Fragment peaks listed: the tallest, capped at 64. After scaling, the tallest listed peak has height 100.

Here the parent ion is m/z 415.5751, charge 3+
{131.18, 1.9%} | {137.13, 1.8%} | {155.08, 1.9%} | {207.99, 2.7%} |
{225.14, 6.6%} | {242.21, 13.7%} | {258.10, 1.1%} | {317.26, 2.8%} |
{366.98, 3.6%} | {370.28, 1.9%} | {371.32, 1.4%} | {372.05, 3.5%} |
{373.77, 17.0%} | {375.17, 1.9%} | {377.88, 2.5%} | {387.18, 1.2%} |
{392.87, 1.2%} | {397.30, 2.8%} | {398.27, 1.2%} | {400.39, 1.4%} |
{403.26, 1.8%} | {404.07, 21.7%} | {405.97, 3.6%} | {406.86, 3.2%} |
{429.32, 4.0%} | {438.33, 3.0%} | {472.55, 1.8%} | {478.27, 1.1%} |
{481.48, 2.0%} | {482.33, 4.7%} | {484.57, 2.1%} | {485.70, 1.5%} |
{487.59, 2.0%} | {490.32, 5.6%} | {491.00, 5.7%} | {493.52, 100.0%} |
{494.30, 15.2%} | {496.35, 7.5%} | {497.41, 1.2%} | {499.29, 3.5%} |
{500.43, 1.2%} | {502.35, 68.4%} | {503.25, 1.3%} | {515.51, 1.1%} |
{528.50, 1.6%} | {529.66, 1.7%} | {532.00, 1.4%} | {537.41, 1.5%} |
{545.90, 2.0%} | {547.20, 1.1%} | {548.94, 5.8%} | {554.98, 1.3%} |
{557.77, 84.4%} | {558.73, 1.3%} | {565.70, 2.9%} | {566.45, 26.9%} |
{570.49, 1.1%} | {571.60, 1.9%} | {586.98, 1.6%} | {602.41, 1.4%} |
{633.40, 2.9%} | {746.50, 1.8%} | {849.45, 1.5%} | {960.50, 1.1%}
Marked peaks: 225.14 b2-NH3, 242.21 b2, 317.26 y5++, 373.77 y6++, 429.32 y7-H2O++, 438.33 y7++, 482.33 b4-NH3, 493.52 y8-H2O++, 499.29 b4, 500.43 b4 isotope, 502.35 y8++, 545.90 b9++, 557.77 y9-H2O++ or y9-NH3++, 566.45 y9++, 633.40 y5
Candidates, best first:
- LQQELHEIVK[Label:13C(6)15N(2)], 0.99
PTMs: a heavy SILAC label on K10; Elemental formula: C49[13C]6H93N13[15N]2O17; Bonds covered: 6 of 9; From protein: 1-acyl-sn-glycerol-3-phosphate acyltransferase (plsC, A0A0H3K8S4); Residues: 194-203; Order taken from the database: H6-V9

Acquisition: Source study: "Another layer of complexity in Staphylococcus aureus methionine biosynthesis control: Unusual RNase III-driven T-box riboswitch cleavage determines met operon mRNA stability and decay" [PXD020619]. Species of origin: Staphylococcus aureus subsp. aureus str. Newman. The proteins underwent trypsin digestion. Fragmentation mode: CID. MS2 resolution: low (0.5 m/z tolerance).